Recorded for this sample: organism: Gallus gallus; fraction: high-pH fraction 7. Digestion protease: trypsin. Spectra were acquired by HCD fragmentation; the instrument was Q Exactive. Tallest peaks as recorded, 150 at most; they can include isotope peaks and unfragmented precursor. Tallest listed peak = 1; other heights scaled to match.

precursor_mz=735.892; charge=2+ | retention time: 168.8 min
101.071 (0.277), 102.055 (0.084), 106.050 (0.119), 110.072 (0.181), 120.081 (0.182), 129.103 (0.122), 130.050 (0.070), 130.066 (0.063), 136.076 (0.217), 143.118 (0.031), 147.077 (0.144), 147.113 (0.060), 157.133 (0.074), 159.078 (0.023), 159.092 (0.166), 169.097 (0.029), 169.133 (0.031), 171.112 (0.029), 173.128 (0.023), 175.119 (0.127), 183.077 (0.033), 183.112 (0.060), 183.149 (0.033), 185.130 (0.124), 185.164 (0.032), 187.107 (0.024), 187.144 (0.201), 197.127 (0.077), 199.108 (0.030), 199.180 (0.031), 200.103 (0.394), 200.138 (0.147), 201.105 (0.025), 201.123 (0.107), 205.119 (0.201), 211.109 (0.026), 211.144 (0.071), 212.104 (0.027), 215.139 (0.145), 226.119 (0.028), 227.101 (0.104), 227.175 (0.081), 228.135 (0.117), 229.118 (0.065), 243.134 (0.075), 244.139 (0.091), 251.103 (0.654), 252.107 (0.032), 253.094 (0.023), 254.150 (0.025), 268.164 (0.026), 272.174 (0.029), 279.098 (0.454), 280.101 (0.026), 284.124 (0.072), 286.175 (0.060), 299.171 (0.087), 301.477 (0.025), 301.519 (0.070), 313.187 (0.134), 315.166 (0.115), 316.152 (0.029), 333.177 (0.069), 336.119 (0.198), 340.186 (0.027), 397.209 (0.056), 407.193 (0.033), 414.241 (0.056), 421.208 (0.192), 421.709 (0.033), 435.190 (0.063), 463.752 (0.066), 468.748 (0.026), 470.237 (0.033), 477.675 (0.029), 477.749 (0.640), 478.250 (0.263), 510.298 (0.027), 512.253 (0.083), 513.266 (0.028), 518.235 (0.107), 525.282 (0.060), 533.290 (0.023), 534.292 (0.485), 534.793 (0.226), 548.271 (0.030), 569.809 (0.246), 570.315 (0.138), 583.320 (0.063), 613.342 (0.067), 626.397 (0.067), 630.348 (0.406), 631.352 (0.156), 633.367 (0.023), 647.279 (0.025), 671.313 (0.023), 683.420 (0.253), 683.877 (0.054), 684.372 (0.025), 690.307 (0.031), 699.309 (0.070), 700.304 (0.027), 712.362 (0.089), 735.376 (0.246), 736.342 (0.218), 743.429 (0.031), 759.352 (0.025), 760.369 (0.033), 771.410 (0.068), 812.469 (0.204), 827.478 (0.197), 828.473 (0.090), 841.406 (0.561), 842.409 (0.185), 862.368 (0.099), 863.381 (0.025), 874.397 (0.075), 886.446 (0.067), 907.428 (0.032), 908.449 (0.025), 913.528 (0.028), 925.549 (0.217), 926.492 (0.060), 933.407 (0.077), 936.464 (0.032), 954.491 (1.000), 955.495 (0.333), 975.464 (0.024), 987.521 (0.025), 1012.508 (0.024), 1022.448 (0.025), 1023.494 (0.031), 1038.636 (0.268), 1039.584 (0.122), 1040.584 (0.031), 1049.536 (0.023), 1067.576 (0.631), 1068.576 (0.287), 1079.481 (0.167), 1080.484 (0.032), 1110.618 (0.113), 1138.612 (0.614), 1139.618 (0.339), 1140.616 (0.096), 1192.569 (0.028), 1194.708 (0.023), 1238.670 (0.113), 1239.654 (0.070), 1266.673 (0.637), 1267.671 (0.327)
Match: SRPELEELLAQVS (0.99)
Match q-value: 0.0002; Protein: Large ribosomal subunit protein mL48 (MRPL48, A0A8V0XDI5); Order not fixed by the main ion series: S1-R2, P3-E4
Annotated peaks: 106.05: y1, 205.12: y2, 333.18: y3, 244.14: b2, 470.24: b4, 583.32: b5, 712.36: b6, 841.41: b7, 421.21: b7^2, 954.49: b8, 477.75: b8^2, 1067.58: b9, 534.29: b9^2, 1138.61: b10, 569.81: b10^2, 1266.67: b11, 187.11: y2-18, 315.17: y3-18, 316.15: y3-17, 468.75: b8-18^2, 525.28: b9-18^2, 684.37: a6, 926.49: a8, 1039.58: a9, 1110.62: a10, 1238.67: a11, 299.17: internal AQV, 313.19: internal LAQ, 340.19: internal PEL, 101.07: Q immonium, 102.06: E immonium, 421.71: b7^2 M+1, 478.25: b8^2 M+1, 534.79: b9^2 M+1, 570.32: b10^2 M+1, 842.41: b7 M+1, 955.50: b8 M+1, 1040.58: a9 M+1, 1068.58: b9 M+1, 1139.62: b10 M+1, 1140.62: b10 M+2, 1267.67: b11 M+1